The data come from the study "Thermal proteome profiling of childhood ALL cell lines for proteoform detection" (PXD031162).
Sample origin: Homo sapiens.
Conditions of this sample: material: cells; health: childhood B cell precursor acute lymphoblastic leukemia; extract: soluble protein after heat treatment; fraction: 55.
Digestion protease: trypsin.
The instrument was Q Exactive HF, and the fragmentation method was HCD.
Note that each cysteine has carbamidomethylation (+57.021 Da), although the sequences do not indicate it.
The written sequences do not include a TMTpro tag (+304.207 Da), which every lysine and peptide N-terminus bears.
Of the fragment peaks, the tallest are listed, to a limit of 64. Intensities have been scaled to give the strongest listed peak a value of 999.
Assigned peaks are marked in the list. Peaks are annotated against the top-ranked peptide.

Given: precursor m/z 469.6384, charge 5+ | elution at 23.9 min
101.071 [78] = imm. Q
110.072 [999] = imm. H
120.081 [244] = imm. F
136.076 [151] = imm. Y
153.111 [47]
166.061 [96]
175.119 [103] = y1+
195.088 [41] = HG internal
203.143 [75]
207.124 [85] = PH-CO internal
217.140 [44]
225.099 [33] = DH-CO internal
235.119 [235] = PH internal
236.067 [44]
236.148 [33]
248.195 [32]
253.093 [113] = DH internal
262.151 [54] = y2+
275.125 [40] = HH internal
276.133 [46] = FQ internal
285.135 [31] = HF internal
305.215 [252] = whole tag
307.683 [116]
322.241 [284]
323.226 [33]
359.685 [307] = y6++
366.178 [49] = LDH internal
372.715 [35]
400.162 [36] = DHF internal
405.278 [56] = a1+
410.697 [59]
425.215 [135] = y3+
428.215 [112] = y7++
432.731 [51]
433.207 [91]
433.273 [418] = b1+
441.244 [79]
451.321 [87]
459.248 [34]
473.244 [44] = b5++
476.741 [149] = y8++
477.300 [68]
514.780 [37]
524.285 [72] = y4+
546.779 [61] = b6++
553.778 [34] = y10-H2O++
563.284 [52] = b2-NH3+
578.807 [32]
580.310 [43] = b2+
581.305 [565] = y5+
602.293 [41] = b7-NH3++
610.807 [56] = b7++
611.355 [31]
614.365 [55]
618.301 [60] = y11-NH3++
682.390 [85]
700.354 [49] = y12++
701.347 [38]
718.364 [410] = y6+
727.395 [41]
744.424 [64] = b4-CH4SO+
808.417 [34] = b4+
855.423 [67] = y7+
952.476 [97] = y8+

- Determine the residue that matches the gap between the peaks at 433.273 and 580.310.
  Subtraction gives 147.037, which matches the residue mass of methionine (M) with oxidation (147.035).

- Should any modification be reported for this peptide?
  Yes, it carries oxidation on M2.

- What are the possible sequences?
  QM[Oxidation]LDHFQATPHHGVYSR, 0.99

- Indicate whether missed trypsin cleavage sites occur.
  No site was missed.

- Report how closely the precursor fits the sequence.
  Theoretical m/z = 469.6373, thus error = +2.3 ppm.